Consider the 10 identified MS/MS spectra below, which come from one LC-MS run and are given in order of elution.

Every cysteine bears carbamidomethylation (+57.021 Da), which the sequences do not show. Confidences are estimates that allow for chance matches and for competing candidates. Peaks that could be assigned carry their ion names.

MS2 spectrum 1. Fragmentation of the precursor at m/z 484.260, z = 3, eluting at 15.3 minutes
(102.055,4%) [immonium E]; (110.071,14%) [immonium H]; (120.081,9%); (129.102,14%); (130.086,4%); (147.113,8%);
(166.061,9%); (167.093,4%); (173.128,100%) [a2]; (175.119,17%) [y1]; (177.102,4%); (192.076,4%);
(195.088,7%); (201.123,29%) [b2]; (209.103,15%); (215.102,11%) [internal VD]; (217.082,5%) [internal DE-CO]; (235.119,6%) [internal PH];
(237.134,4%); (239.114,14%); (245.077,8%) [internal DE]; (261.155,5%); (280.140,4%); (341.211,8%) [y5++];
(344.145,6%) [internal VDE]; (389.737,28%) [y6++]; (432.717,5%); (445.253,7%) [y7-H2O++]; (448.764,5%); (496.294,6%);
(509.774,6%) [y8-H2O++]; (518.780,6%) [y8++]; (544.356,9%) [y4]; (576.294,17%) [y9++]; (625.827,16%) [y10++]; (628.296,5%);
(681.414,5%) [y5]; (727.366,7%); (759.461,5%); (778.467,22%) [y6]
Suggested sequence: SLVDEEPHQLKR
Chance of being right: 0.99
Other candidates: -
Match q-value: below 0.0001

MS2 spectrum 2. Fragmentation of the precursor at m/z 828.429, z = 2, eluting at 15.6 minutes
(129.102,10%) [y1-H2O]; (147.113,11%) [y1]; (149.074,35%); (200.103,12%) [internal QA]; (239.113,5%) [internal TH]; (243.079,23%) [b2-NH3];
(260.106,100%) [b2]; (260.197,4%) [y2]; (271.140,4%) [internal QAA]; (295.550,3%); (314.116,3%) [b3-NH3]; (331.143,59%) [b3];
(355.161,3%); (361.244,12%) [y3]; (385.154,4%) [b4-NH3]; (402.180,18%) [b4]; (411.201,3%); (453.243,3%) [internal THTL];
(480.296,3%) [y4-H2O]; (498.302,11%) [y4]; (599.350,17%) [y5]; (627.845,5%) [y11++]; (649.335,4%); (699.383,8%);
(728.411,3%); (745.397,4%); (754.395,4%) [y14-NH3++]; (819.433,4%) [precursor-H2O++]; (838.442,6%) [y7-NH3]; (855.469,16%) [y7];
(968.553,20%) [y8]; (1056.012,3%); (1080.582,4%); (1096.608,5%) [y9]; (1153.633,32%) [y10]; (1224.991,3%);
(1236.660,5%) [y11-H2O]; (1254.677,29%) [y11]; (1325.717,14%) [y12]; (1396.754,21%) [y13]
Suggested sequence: MQAATGQLQQTHTLK
Chance of being right: 0.99
Other candidates: -
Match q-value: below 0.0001

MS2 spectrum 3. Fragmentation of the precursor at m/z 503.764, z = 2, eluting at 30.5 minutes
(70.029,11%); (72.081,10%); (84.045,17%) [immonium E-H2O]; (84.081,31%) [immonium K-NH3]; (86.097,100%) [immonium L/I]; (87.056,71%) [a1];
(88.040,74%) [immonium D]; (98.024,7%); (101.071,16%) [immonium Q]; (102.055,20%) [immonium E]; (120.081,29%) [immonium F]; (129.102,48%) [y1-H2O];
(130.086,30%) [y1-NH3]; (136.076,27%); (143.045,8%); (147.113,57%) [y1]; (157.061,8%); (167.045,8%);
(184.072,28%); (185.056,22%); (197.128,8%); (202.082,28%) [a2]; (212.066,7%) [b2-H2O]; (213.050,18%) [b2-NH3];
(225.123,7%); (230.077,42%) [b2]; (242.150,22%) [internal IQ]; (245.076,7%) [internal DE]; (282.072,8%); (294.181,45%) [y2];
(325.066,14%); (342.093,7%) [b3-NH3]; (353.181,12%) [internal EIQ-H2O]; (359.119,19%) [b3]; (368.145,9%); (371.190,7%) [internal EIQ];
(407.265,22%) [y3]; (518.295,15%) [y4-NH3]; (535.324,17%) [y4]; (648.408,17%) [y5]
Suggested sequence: NDEIQLFK
Chance of being right: 0.99
Other candidates: -
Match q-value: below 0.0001

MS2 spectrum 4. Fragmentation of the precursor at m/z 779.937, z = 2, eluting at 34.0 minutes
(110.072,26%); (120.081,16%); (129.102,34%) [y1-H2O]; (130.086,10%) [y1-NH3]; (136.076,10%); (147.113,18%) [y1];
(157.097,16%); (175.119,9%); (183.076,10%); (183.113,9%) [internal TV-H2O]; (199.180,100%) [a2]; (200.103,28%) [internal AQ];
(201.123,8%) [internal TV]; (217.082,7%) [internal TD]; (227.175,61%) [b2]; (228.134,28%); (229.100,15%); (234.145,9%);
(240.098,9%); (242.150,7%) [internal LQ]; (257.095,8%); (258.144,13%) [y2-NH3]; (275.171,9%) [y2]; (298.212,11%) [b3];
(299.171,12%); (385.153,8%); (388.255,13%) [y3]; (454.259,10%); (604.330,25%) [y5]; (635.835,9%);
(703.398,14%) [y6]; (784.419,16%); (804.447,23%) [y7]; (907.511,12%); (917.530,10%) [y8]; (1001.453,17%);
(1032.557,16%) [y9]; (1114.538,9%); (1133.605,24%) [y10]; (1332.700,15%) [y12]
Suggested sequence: LIAQTDLTVSELQK
Chance of being right: 0.99
Other candidates: -
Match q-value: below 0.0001

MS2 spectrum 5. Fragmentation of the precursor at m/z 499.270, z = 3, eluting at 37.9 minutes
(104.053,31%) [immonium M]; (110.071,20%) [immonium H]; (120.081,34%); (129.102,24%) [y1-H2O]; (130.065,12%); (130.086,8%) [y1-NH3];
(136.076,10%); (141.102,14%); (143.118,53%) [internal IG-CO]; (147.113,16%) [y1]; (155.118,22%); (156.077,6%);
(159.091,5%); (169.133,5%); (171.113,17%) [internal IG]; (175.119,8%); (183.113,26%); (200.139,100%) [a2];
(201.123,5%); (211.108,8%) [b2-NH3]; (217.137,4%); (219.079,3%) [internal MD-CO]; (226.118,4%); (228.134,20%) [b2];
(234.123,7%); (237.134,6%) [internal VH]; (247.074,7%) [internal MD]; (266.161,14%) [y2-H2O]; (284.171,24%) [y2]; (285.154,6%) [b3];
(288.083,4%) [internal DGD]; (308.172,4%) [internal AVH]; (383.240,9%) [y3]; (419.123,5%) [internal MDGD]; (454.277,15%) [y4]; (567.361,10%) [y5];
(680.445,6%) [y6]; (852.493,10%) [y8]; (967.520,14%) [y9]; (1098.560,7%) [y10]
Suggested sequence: NIGIMDGDLLAVHK
Chance of being right: 0.99
Other candidates: -
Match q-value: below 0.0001

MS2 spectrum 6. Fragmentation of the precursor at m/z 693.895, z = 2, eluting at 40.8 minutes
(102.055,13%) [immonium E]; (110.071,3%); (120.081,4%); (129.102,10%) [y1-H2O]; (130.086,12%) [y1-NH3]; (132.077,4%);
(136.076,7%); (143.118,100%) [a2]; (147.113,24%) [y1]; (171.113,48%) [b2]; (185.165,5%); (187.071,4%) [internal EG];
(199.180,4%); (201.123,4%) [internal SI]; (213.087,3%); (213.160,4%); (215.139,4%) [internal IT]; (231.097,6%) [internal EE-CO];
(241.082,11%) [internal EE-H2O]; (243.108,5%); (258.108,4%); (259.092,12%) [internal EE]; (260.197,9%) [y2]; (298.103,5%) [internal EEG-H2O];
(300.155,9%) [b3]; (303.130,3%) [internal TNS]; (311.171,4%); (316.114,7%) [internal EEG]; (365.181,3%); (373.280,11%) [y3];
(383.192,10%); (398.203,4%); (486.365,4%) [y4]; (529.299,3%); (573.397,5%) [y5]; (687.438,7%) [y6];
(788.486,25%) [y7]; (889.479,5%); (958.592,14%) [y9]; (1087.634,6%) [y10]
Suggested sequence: GIEEGITNSILIK
Chance of being right: 0.99
Other candidates: -
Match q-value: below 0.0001

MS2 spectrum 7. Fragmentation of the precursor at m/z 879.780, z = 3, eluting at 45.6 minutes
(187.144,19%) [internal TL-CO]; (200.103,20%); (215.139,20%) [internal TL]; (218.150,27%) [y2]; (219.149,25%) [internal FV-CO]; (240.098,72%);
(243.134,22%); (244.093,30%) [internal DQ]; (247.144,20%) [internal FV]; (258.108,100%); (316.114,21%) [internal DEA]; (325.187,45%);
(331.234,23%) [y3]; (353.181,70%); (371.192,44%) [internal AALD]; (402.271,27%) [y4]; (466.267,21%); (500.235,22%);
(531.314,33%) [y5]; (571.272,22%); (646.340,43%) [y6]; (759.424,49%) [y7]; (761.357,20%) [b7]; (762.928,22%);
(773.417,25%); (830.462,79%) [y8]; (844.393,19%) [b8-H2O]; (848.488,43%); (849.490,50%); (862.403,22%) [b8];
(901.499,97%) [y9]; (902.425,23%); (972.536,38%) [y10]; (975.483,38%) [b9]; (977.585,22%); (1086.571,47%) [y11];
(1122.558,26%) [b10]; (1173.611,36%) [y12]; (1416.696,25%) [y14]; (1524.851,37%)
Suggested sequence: ANKGDFQTLFVDQSNAAALDEALAK
Chance of being right: 0.99
Other candidates: -
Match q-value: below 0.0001

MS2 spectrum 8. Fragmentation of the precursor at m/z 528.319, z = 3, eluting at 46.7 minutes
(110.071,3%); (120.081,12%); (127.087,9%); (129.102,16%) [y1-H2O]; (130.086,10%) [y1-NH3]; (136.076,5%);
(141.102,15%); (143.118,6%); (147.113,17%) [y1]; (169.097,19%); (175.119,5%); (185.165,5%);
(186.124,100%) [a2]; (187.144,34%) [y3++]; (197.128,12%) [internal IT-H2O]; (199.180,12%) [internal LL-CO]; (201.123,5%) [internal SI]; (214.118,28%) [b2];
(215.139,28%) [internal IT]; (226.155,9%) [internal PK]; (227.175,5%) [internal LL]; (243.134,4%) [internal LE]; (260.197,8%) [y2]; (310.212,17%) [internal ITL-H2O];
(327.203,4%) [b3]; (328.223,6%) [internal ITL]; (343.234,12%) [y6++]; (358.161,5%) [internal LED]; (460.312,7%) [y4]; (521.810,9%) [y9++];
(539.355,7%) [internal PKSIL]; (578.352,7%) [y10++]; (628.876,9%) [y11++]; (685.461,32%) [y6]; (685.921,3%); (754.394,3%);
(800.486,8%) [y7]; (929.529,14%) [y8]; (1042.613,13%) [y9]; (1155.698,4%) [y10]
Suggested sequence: NVITLLEDPKSILK
Chance of being right: 0.99
Other candidates: -
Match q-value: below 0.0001

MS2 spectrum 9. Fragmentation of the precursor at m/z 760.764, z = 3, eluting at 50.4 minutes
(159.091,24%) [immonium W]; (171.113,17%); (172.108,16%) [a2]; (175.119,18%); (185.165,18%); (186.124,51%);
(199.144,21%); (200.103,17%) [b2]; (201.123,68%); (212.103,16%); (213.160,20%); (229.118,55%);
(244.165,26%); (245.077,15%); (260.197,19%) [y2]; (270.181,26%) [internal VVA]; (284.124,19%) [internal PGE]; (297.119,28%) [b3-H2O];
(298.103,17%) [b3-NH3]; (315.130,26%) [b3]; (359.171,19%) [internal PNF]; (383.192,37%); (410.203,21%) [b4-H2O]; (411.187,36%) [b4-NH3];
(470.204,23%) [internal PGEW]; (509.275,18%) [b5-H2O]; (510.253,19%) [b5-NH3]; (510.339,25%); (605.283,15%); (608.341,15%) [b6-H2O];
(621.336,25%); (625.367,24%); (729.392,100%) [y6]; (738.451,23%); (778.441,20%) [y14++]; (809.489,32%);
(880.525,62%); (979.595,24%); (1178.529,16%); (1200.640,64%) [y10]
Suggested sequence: QADLVVVAVGKPNFIPGEWIK
Chance of being right: 0.90
Other candidates: -
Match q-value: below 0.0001
Probable co-eluting peptide: GTCM(+15.99)NCSDDELVAAIDHLIK (3+, m/z 760.01): y4 510.339, y5 625.367, y6 738.451, y7 809.489, y8 880.525, y9 979.595

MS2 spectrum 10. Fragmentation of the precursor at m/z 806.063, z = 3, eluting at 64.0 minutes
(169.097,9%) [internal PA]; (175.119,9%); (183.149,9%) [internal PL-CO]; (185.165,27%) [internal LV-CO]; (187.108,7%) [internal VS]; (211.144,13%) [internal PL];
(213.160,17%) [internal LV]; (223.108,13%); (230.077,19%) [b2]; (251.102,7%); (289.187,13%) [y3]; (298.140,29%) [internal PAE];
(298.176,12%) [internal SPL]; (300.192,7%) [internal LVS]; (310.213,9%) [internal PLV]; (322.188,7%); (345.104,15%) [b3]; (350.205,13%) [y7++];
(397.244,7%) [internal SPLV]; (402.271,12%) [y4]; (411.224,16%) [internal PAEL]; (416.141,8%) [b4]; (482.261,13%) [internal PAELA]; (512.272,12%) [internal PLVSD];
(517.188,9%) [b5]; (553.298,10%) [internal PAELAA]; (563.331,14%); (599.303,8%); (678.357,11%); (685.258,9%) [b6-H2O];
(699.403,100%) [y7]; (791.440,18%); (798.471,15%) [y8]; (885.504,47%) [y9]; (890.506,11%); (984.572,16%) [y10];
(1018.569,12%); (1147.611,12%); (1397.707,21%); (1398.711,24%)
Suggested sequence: NDDATWSPLVSDMVSVPAELAAK
Chance of being right: 0.90
Other candidates: -
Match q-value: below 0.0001

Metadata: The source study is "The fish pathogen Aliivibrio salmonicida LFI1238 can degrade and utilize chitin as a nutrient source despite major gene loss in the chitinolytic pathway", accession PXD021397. The specimen is from Aliivibrio salmonicida LFI1238. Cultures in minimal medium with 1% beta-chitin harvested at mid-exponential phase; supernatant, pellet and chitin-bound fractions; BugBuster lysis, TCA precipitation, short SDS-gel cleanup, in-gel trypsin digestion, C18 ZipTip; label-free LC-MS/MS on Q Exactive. Recorded for this sample: strain: LFI1238; medium: minimal medium with 1% beta-chitin as sole carbon source; time: mid-exponential phase. Digestion enzyme: trypsin. Setup: Q Exactive, HCD.